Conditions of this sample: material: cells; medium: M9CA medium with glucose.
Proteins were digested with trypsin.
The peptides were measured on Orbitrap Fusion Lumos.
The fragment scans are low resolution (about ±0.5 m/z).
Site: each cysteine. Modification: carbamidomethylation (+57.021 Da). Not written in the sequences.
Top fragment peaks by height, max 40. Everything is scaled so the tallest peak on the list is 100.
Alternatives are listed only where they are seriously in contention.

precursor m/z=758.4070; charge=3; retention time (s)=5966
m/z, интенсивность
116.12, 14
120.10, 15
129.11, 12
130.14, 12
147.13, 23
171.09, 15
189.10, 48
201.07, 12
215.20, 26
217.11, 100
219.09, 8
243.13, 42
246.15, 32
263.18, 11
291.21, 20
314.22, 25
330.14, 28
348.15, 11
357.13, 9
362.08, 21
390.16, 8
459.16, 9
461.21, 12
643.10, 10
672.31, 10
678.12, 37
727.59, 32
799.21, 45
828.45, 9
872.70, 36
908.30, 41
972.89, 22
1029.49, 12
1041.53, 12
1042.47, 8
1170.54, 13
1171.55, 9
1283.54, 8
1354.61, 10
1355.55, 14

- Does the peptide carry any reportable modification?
  Yes. Mods: methylation on E7.

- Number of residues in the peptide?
  Peptide length = 20 residues.

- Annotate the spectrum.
  120.10 imm F; 129.11 y1-H2O; 130.14 y1-NH3; 147.13 y1; 189.10 a2; 217.11 b2; 246.15 y2; 330.14 b3; 357.13 y3-H2O; 459.16 b4; 672.31 y6; 678.12 y12^2; 727.59 y13^2; 799.21 y14^2; 828.45 y7; 872.70 y15^2; 908.30 y16^2; 972.89 y17^2; 1029.49 y18^2; 1041.53 y9; 1042.47 y9+i; 1170.54 y10; 1171.55 y10+i; 1354.61 y12

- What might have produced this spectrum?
  SELEAFE[Methyl]VALENVRPTVEVK (good, 90%)

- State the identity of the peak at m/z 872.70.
  m/z 872.70 = y15^2; the last 15 residues (FEVALENVRPTVEVK), charge 2+.

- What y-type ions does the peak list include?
  y1, y2, y6, y7, y9, y10, y12, y13, y14, y15, y16, y17 and y18.

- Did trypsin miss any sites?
  There are none.

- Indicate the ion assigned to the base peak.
  At m/z 217.11 the ion is b2, which denotes the first 2 residues (SE), charge 1+.